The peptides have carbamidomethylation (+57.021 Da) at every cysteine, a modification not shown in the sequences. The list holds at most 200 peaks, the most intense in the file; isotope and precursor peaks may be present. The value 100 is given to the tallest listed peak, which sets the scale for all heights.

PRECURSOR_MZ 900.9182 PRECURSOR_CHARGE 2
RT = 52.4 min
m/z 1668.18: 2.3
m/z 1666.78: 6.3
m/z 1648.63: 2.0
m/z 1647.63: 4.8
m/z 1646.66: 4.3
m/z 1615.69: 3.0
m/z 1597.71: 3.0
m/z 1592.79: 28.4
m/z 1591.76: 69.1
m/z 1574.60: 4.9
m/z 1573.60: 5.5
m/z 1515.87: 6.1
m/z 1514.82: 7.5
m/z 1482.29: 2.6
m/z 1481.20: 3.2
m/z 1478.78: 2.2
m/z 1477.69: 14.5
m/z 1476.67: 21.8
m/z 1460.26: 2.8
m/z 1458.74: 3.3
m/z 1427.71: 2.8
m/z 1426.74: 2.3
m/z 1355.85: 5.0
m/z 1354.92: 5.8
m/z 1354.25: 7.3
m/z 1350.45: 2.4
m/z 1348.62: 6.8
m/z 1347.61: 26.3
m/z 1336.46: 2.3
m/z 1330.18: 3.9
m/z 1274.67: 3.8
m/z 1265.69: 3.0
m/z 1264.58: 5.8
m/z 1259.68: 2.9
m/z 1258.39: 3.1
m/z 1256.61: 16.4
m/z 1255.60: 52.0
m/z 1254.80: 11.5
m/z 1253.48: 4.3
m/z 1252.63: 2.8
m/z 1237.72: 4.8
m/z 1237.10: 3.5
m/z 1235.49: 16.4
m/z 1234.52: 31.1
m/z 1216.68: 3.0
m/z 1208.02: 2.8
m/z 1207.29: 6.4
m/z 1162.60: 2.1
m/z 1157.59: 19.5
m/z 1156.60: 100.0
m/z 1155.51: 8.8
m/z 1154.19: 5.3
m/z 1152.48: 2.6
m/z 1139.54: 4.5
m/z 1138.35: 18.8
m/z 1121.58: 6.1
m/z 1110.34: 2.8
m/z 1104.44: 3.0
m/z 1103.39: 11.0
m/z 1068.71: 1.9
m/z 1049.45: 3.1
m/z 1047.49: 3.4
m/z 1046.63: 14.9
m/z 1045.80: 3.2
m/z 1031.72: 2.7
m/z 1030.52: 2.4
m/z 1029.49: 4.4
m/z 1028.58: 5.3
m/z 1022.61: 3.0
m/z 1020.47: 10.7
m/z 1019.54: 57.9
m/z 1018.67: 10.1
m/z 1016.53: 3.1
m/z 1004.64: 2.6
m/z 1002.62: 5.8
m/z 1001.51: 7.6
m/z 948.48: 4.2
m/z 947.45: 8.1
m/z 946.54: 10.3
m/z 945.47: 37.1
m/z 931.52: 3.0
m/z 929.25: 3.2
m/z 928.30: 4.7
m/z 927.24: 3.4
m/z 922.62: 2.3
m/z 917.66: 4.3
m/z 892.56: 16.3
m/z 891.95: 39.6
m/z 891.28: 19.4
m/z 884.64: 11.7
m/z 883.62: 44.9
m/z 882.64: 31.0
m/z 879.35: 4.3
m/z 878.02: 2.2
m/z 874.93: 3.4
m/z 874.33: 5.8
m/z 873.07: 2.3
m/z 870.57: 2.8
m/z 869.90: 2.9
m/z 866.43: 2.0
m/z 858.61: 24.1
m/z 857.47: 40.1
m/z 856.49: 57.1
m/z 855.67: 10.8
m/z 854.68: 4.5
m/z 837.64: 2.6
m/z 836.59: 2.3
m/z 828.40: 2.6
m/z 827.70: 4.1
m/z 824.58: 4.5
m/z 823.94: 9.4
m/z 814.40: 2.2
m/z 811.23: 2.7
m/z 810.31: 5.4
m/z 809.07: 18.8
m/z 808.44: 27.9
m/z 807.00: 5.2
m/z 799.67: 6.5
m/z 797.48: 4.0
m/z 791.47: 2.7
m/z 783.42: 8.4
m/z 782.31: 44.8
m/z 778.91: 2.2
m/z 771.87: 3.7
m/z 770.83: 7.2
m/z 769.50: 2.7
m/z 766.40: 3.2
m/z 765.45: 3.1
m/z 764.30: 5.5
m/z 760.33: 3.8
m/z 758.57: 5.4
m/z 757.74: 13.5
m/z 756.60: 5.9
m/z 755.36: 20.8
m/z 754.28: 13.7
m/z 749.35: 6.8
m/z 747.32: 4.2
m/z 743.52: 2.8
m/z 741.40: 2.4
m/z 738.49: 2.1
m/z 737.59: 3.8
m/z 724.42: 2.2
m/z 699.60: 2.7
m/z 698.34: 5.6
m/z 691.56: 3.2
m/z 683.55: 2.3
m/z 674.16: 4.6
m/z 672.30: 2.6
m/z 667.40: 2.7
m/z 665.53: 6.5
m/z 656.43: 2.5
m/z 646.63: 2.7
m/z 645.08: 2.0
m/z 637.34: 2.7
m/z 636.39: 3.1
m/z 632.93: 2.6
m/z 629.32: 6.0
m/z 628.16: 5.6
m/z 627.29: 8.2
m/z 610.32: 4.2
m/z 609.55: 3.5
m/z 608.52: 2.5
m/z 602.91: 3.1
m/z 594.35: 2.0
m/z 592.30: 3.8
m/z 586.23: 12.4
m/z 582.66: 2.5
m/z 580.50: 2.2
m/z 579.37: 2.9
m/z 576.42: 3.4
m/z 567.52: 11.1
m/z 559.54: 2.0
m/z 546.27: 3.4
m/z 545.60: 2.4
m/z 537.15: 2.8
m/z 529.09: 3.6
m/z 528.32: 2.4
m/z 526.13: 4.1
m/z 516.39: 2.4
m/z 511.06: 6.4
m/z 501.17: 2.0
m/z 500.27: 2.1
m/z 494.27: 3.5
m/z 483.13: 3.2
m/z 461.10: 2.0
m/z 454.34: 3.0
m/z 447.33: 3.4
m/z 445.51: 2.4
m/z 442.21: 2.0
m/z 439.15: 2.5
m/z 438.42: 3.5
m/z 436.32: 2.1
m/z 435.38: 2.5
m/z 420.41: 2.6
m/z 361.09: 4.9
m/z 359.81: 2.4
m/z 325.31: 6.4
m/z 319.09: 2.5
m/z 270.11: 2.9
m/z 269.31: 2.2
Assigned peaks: 698.34 y6, 755.36 y7 +G, 856.49 y8 +T, 1019.54 y9 +Y, 1156.60 y10 +H, 1255.60 y11 +V, 757.74 y13^2+ +CV, 808.44 y14^2+ +T, 546.27 b5, 782.31 b7 +VH, 945.47 b8 +Y, 1046.63 b9 +T, 1103.39 b10 +G, 1234.52 b11 +M, 1347.61 b12 +L, 1476.67 b13 +E, 1591.76 b14 +D, 1001.51 y9-18, 1597.71 y14-18, 270.11 b3-17, 528.32 b5-18, 627.29 b6-18, 1458.74 b13-18, 754.28 a7, 891.95 p-18^2+, 783.42 b7 isotope, 857.47 y8 isotope, 946.54 b8 isotope, 1002.62 y9-18 isotope, 1020.47 y9 isotope, 1047.49 b9 isotope, 1104.44 b10 isotope, 1157.59 y10 isotope, 1235.49 b11 isotope, 1256.61 y11 isotope, 1348.62 b12 isotope, 1477.69 b13 isotope, 1592.79 b14 isotope
Candidate: GQTCVVHYTGMLEDGK(+6.02) (almost certain, 99%)
PTMs: a heavy SILAC label on K16
Molecular formula: C69[13C]6H119N21O26S2
Calculated mass: 1799.8278 Da
Precursor mass error: -3.3 ppm
Share of listed intensity explained: 52%
Backbone bonds with an ion: 12 of 15
Protein's organism: Mus musculus
Order taken from the database: G1-Q2, C4-V5, G15-K16

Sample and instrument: Species sampled: Mus musculus. Sample details: strain: TtT/GF; material: cultured cells; silac mix: vehicle (light) and TGFβ (heavy); fraction: fraction 9. Protein digestion was performed with trypsin. Which instrument? LTQ Orbitrap. Fragment masses are of low resolution, good to about 0.5 m/z.